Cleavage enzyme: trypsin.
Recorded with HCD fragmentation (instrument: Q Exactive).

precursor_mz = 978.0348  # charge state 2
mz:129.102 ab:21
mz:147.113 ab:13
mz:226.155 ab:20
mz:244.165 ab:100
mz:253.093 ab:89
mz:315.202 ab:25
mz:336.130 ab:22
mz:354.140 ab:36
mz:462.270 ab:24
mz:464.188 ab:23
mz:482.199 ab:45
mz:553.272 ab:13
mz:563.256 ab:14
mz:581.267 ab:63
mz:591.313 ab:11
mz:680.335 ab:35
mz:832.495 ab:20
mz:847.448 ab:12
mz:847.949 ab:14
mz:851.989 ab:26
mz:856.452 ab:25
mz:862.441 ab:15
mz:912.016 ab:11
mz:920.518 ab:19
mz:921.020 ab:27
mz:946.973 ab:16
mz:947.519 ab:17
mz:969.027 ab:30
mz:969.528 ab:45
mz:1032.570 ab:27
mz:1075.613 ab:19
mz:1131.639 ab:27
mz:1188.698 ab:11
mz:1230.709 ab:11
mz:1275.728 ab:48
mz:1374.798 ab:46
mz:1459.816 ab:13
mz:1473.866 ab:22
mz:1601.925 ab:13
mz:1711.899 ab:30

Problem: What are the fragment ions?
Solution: 244.165 is y2; 253.093 is b2; 581.267 is b5; 1275.728 is y11; 1374.798 is y12; 482.199 is b4; 969.528 is p-NH3²⁺; 354.140 is b3; 680.335 is b6; 969.027 is p-H2O²⁺; 1711.899 is b15; 921.020 is y16²⁺ isotope; 851.989 is y15²⁺; 856.452 is b15²⁺; 315.202 is y3; 462.270 is y4; 464.188 is b4-H2O; 336.130 is b3-H2O; 1473.866 is y13; 129.102 is y1-H2O; 832.495 is y7; 226.155 is y2-H2O; 920.518 is y16²⁺; 1075.613 is y9; 947.519 is y8; 862.441 is b8-H2O; 563.256 is b5-H2O; 847.949 is b15-H2O²⁺ isotope; 147.113 is y1; 553.272 is a5; 1601.925 is y14; 847.448 is b15-H2O²⁺; 591.313 is y5; 1188.698 is y10

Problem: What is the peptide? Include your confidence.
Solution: DHTQVVSLKDKLEFAPK
ID confidence: 0.99

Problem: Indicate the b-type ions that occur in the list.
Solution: b2, b3, b4, b5, b6 and b15.

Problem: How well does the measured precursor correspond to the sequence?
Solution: The calculated value is m/z 978.0335, and the resulting error is +1.4 ppm.